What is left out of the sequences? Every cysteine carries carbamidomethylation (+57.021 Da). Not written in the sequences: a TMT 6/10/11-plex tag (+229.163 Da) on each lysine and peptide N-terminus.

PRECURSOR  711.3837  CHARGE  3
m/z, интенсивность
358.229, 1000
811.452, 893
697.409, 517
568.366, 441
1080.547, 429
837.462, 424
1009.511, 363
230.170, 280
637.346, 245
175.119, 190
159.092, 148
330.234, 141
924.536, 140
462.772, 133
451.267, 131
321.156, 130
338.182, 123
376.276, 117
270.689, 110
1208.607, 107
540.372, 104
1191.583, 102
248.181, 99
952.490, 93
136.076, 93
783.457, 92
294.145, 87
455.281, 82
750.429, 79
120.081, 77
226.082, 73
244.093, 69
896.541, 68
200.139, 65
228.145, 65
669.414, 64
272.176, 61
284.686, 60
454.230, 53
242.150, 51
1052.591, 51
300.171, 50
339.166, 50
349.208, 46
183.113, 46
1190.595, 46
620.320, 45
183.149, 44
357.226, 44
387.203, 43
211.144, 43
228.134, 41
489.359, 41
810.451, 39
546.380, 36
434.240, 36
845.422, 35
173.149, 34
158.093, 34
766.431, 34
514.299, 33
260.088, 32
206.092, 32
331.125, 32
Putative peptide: QPLENLQAGDSIWIYR - high
Modifications: only the fixed ones | Calculated mass: 2131.1265 Da | Share of listed intensity explained: 86% | Backbone bonds with an ion: 15 of 15 | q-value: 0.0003 | Protein's organism: Homo sapiens | Neutral mass: 2131.129 Da | Residues the ladder does not order: none
Identified fragments: b(1) 358.229, b(5) 811.452, b(4) 697.409, b(3) 568.366, y(9) 1080.547, y(6) 837.462, y(8) 1009.511, whole tag 230.170, y(4) 637.346, y(1) 175.119, imm W 159.092, a(1) 330.234, b(6) 924.536, y(3) 451.267, y(2)-NH3 321.156, y(2) 338.182, y(10) 1208.607, a(3) 540.372, y(10)-NH3 1191.583, y(7) 952.490, imm Y 136.076, a(5) 783.457, b(2) 455.281, y(5) 750.429, int(EN-H2O) 226.082, int(EN) 244.093, a(6) 896.541, int(NL-CO) 200.139, a(4) 669.414, int(IW-CO) 272.176, int(PLEN) 454.230, int(LQ) 242.150, b(7) 1052.591, int(IW) 300.171, y(10)-H2O 1190.595, y(4)-NH3 620.320, int(PL-CO) 183.149, int(SIW) 387.203, int(PL) 211.144, int(NL) 228.134, y(3)-NH3 434.240, y(1)-NH3 158.093, int(GDS) 260.088, int(AGDS) 331.125

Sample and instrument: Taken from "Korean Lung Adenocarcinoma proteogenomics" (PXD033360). Organism(s): Homo sapiens. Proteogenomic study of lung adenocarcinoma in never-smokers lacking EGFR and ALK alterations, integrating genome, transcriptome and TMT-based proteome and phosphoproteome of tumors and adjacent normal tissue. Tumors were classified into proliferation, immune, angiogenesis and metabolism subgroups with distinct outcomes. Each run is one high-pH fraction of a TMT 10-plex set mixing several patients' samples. Experimental condition: material: lung tissue; clinical group: never-smoker lung adenocarcinoma without EGFR or ALK alteration; extract: tryptic peptides, high-pH reversed-phase fraction, global proteome; fraction: 20. The digestion used trypsin. MS2 spectra: HCD, acquired on Q Exactive.